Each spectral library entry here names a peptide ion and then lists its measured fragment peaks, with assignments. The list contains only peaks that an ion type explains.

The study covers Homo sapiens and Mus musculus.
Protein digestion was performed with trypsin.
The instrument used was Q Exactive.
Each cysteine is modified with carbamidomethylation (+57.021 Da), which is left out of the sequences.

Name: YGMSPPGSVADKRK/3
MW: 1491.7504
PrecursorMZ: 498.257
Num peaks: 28
104.053 18 immonium M
129.102 8 y1-18
136.075 100 immonium Y
147.112 3 y1
157.097 15 int(SP-28)
161.074 3 int(GM-28)
185.092 10 int(SP)
189.069 4 int(GM)
193.097 10 a2
219.079 4 int(MS)
221.092 24 b2
276.101 4 int(GMS)
303.213 7 y2
352.131 3 b3
431.308 23 y3
470.272 3 y9-18^2
479.277 24 y9^2
518.798 7 y10-18^2
527.803 93 y10^2
546.337 3 y4
562.313 6 y11-18^2
571.319 23 y11^2
617.374 6 y5
636.843 3 y12^2
665.350 13 y13^2
860.493 7 y8
957.544 33 y9
1054.604 5 y10
Estimated confidence: 0.99

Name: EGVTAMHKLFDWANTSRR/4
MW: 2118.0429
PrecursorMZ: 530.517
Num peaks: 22
159.092 21 immonium W
173.092 15 int(TA)
173.128 17 int(VT-28)
175.119 22 y1
187.071 15 b2
201.124 23 int(VT)
266.162 20 int(HK)
340.145 22 int(AMH)
369.177 24 b4-18
445.730 86 y7^2
503.246 39 y8^2
510.937 61 y12^3
526.270 24 prec-17^4
554.615 32 y13^3
576.779 51 y9^2
578.296 62 y14^3
611.978 100 y15^3
633.322 66 y10^2
687.357 13 y6-17
697.371 85 y11^2
765.890 22 y12^2
831.426 17 y13^2
Estimated confidence: 0.99

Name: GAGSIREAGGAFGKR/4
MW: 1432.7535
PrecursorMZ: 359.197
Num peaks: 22
101.071 99 a2
102.055 10 immonium E
120.081 100 immonium F
129.066 44 b2
175.119 60 y1
186.124 10 int(GK)
254.155 34 y4^2
258.145 10 int(GSI)
289.673 11 y5^2
303.214 9 y2
318.186 9 y6^2
416.897 20 y12^3
435.905 41 y13^3
507.304 62 y4
524.785 13 y10^2
578.341 10 y5
581.327 14 y11^2
635.362 10 y6
671.352 16 b7
692.386 12 y7
771.409 14 a9
799.404 24 b9
Estimated confidence: 0.99